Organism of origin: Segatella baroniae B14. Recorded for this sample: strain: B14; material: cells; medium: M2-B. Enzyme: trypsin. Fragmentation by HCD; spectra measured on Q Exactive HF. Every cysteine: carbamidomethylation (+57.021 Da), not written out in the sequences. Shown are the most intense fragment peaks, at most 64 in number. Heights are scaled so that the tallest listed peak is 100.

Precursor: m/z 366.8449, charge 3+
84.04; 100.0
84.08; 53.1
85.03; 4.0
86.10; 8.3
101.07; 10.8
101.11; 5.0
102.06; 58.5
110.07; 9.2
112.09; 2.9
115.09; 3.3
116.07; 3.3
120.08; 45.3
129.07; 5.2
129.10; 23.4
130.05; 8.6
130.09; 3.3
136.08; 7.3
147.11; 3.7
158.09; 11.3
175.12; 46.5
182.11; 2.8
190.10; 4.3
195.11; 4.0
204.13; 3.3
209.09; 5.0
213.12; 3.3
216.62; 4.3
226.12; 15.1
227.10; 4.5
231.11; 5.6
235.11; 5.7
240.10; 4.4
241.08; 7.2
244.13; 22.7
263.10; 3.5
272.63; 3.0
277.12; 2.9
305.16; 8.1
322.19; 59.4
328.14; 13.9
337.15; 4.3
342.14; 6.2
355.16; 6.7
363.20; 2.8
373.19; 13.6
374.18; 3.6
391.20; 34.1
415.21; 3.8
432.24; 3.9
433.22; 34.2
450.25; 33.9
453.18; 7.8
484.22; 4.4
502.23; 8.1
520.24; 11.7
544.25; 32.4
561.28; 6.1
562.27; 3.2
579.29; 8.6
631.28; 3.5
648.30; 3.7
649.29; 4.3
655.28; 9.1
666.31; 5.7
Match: KDFEEQFR (high, 99%)
Modified residues: none
Formula: C49H71N13O16
Precursor mass error: -1.2 ppm
Explained intensity: 72%
Bond coverage: 6 of 7
Species: Segatella baroniae
Precursor neutral mass: 1097.513 Da
Residues the ladder does not order: K1-D2
Peaks accounted for:
84.04; 100.0 <immonium E-H2O>
84.08; 53.1 <immonium K-NH3>
85.03; 4.0 <none>
86.10; 8.3 <none>
101.07; 10.8 <immonium Q>
101.11; 5.0 <a1>
102.06; 58.5 <immonium E>
110.07; 9.2 <none>
112.09; 2.9 <immonium R-NH3>
115.09; 3.3 <none>
116.07; 3.3 <none>
120.08; 45.3 <immonium F>
129.07; 5.2 <none>
129.10; 23.4 <none>
130.05; 8.6 <none>
130.09; 3.3 <none>
136.08; 7.3 <none>
147.11; 3.7 <none>
158.09; 11.3 <y1-NH3>
175.12; 46.5 <y1>
182.11; 2.8 <none>
190.10; 4.3 <none>
195.11; 4.0 <none>
204.13; 3.3 <none>
209.09; 5.0 <none>
213.12; 3.3 <none>
216.62; 4.3 <none>
226.12; 15.1 <b2-H2O>
227.10; 4.5 <b2-NH3>
231.11; 5.6 <none>
235.11; 5.7 <int. DF-CO>
240.10; 4.4 <none>
241.08; 7.2 <none>
244.13; 22.7 <b2>
263.10; 3.5 <int. DF>
272.63; 3.0 <none>
277.12; 2.9 <int. FE>
305.16; 8.1 <y2-NH3>
322.19; 59.4 <y2>
328.14; 13.9 <none>
337.15; 4.3 <none>
342.14; 6.2 <none>
355.16; 6.7 <none>
363.20; 2.8 <a3>
373.19; 13.6 <b3-H2O>
374.18; 3.6 <none>
391.20; 34.1 <b3>
415.21; 3.8 <none>
432.24; 3.9 <y3-H2O>
433.22; 34.2 <y3-NH3>
450.25; 33.9 <y3>
453.18; 7.8 <none>
484.22; 4.4 <none>
502.23; 8.1 <b4-H2O>
520.24; 11.7 <b4>
544.25; 32.4 <none>
561.28; 6.1 <y4-H2O>
562.27; 3.2 <none>
579.29; 8.6 <y4>
631.28; 3.5 <none>
648.30; 3.7 <none>
649.29; 4.3 <b5>
655.28; 9.1 <none>
666.31; 5.7 <none>